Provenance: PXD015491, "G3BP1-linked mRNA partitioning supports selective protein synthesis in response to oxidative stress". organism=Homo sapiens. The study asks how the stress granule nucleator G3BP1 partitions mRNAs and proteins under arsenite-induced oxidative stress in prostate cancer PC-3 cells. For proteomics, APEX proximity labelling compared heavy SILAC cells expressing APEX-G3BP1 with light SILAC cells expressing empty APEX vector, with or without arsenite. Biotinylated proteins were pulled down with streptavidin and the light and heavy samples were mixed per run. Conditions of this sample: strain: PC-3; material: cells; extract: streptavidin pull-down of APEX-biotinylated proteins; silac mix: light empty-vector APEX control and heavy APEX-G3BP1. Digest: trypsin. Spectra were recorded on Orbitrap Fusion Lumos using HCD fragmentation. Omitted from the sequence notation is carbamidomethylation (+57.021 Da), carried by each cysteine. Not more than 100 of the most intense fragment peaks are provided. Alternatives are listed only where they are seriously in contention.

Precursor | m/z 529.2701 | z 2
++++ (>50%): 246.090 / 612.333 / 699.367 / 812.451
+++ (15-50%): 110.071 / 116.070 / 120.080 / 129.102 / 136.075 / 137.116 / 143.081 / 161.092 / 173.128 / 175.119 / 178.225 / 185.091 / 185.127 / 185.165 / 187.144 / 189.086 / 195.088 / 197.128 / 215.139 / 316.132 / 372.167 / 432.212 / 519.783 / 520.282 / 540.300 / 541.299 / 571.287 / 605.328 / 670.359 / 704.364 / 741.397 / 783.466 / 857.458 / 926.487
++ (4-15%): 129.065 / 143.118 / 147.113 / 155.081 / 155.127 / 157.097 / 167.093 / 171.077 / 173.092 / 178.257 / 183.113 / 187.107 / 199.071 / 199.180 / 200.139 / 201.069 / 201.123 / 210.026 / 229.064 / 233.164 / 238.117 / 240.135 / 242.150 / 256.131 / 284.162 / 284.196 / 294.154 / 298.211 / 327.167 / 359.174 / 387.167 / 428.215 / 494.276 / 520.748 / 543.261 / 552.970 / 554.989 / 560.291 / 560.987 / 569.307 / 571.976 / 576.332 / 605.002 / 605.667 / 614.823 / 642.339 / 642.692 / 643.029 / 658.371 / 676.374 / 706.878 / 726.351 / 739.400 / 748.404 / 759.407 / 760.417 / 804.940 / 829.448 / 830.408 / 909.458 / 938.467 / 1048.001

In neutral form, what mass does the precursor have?
1056.526 Da, from (m/z − 1.00728) × 2.

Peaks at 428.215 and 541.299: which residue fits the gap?
The step is 113.084; leucine or isoleucine (L/I) has residue mass 113.084 and matches it.

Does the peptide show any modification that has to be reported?
Affirmative: a heavy SILAC label on R9.

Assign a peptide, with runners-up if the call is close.
MNLSAIQDR[Label:13C(6)15N(4)] 0.99

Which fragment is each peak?
699.367 → y6
812.451 → y7
246.090 → b2
612.333 → y5
541.299 → y4
185.127 → y1
926.487 → y8
359.174 → b3
909.458 → y8-NH3
229.064 → b2-NH3
428.215 → y3

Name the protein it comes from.
ADP-ribosylation factor-like protein 8A (ARL8A, Q96BM9), residues 147 to 155; the same sequence is also encoded elsewhere (other genes: 1).

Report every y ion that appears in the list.
y1, y3, y4, y5, y6, y7 and y8.

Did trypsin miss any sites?
No missed cleavages.